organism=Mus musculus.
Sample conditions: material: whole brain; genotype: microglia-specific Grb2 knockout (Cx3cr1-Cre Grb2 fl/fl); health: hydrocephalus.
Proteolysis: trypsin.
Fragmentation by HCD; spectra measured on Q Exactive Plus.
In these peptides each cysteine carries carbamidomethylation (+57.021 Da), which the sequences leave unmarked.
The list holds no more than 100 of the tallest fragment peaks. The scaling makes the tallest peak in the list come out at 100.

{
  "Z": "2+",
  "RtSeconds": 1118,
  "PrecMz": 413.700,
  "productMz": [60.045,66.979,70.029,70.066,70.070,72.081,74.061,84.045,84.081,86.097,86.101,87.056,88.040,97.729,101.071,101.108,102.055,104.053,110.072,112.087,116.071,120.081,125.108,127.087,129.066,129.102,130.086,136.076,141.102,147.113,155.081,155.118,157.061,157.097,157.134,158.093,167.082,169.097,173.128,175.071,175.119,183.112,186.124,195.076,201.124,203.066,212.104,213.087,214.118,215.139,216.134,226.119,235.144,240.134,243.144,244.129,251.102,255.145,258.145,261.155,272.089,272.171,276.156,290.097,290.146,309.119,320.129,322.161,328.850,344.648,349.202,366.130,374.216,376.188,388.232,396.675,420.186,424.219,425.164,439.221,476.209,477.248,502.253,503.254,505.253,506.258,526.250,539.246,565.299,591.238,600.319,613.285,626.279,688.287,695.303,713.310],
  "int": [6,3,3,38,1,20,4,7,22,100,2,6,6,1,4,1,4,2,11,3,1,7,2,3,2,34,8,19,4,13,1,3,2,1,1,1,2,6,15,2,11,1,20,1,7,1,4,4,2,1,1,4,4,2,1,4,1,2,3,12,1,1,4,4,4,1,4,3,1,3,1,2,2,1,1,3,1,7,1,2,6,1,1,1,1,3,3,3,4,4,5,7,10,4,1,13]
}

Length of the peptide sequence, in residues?
Peptide length = 7 residues.

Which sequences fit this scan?
LSSDYNK
Assignment confidence: very strong
Lower-ranked matches: none

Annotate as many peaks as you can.
60.05 (imm S) | 84.08 (imm K-17) | 86.10 (imm L/I) | 87.06 (imm N) | 88.04 (imm D) | 101.11 (imm K) | 129.10 (y1-18) | 130.09 (y1-17) | 136.08 (imm Y) | 147.11 (y1) | 173.13 (a2) | 183.11 (b2-18) | 201.12 (b2) | 243.14 (y2-18) | 244.13 (y2-17) | 261.16 (y2) | 272.09 (int. SSD-18) | 290.10 (int. SSD) | 366.13 (int. SDY) | 424.22 (y3) | 539.25 (y4) | 626.28 (y5) | 695.30 (y6-18) | 713.31 (y6)